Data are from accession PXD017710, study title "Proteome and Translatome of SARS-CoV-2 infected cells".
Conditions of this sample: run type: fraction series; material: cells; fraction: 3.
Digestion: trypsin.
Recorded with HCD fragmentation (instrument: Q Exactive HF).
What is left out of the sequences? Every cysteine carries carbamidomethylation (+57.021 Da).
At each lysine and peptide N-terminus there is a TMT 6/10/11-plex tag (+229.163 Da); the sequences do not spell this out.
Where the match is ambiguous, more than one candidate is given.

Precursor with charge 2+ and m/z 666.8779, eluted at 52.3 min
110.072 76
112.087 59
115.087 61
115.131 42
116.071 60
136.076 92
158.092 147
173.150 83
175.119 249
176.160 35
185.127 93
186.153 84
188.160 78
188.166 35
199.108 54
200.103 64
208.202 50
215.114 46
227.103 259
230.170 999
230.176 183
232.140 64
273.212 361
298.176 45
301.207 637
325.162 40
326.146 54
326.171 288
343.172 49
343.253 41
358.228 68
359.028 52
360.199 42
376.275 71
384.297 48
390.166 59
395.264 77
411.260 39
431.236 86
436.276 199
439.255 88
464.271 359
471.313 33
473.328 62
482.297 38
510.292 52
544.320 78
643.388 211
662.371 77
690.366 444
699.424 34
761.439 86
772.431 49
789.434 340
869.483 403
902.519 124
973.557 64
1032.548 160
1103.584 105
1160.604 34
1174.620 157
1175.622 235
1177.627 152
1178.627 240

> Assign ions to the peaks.
175.119 y1, 232.140 y2, 360.199 y3, 431.236 y4, 544.320 y5, 643.388 y6, 772.431 y7, 869.483 y8, 1032.548 y9, 301.207 b1, 464.271 b2, 690.366 b4, 789.434 b5, 902.519 b6, 973.557 b7, 158.092 y1-17, 215.114 y2-17, 343.172 y3-17, 273.212 a1, 436.276 a2, 662.371 a4, 761.439 a5, 185.127 int LA, 199.108 int PE-28, 200.103 int AQ, 227.103 int PE, 326.171 int PEV, 390.166 int YPE, 439.255 int PEVL, 510.292 int PEVLA, 112.087 Imm-R-17, 136.076 Imm-Y, 230.170 whole tag

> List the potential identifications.
#1 AYPEVLAQGR, firm

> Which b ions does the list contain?
b1, b2, b4, b5, b6 and b7.

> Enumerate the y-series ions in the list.
y1, y2, y3, y4, y5, y6, y7, y8 and y9.

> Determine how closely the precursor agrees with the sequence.
By calculation the m/z is 666.8773, which means an error of +0.9 ppm.

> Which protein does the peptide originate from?
GH3 domain-containing protein (GHDC, Q8N2G8), residues 141 to 150.